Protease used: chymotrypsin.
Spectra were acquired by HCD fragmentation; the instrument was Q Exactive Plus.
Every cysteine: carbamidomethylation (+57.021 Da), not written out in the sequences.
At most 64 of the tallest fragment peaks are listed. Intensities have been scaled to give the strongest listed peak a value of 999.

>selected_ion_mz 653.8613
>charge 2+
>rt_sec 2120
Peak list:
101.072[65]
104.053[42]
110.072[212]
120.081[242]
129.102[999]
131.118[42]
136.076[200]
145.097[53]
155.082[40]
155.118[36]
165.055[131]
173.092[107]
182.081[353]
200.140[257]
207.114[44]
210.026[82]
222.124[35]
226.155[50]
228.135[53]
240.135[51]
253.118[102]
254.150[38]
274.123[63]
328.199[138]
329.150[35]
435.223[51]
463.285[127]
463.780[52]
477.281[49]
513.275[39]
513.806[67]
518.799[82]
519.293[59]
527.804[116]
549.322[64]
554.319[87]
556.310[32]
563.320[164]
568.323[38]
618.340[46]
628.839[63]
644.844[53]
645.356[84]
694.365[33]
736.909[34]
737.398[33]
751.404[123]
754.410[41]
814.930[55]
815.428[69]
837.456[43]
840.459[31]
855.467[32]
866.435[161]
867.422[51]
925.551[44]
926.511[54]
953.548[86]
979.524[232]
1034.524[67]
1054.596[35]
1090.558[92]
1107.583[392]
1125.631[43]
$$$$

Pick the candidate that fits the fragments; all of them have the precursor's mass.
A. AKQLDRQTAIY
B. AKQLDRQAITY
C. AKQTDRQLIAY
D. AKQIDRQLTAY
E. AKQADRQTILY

D (AKQIDRQLTAY).

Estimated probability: 99%
What each peak is: 101.072 immonium Q | 136.076 immonium Y | 145.097 int. TA-CO | 155.082 int. TA-H2O | 173.092 int. TA | 182.081 y1 | 200.140 b2 | 253.118 y2 | 328.199 b3 | 477.281 b8++ | 513.275 int. QIDR | 518.799 b9-H2O++ | 519.293 b9-NH3++ | 527.804 b9++ | 554.319 b10-H2O++ | 556.310 b5 | 563.320 b10++ | 618.340 y10++ | 644.844 prec-H2O++ | 645.356 prec-NH3++ | 751.404 y6 | 840.459 b7 | 866.435 y7 | 925.551 a8 | 953.548 b8 | 979.524 y8 | 1054.596 b9 | 1090.558 y9-NH3 | 1107.583 y9 | 1125.631 b10